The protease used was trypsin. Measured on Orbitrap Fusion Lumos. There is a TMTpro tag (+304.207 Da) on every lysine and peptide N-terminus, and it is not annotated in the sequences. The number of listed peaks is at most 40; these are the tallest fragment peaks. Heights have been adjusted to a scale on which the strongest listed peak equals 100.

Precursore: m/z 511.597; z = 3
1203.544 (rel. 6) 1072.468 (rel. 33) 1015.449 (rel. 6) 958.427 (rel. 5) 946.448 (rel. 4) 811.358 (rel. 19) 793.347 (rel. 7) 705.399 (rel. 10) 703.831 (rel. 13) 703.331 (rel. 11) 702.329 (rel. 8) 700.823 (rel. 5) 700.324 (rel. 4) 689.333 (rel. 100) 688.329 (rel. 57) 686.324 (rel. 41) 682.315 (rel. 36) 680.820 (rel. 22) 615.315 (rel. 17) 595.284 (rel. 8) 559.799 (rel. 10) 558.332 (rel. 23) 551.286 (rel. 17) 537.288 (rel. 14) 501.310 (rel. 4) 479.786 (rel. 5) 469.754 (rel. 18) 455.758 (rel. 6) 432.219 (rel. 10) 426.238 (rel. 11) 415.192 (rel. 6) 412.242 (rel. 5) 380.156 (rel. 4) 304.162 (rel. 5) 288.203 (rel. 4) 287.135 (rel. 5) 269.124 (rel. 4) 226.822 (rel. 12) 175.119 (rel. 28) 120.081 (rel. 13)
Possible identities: {"RGGFESYQER": "99%"}
Backbone bonds with an ion: 9 of 9
Matched peaks: 682.32 y5; 1072.47 y9; 175.12 y1; 558.33 b3-NH3; 811.36 y6; 469.75 b6^2; 551.29 b7^2; 615.32 b8^2; 120.08 F immonium; 426.24 b5^2; 705.40 b4-NH3; 432.22 y3; 595.28 y4; 793.35 y6-H2O; 1015.45 y8; 415.19 y3-NH3; 304.16 y2; 287.14 y2-NH3; 958.43 y7; 501.31 b2-NH3